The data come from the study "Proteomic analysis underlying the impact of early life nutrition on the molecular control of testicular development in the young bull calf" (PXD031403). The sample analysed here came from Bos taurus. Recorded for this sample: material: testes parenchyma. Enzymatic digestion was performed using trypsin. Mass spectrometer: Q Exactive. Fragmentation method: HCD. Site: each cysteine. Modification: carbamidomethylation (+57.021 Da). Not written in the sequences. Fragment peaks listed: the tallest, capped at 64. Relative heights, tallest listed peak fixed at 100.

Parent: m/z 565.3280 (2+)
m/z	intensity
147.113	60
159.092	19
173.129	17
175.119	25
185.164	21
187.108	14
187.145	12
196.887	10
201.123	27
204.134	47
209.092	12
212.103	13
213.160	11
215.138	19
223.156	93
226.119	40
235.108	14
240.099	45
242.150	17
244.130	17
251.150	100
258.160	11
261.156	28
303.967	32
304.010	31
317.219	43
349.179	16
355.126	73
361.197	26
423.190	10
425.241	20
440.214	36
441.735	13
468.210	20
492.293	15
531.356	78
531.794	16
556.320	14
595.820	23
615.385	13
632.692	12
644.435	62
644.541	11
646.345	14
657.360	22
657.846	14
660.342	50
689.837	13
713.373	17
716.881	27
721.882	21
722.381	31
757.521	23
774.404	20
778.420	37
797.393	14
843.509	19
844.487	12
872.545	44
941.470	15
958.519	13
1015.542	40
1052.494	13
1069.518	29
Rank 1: EQDLITIIGK
Assignment confidence: 0.99
Elemental formula: C50H88N12O17
Calculated mass: 1128.6390 Da
Explained intensity: 31%
Bond coverage: 7 of 9
Protein: Vigilin (HDLBP, A0A3Q1NND0)
Neutral mass: 1128.641 Da
Ion assignments: 147.11 y(1) +K, 204.13 y(2) +G, 317.22 y(3) +I, 531.36 y(5) +TI, 644.44 y(6) +I, 757.52 y(7) +L, 872.55 y(8) +D, 187.11 y(2)-NH3, 492.29 y(9)-NH3(2+), 240.10 b(2)-H2O, 355.13 b(3)-H2O, 468.21 b(4)-H2O, 556.32 precursor-H2O(2+)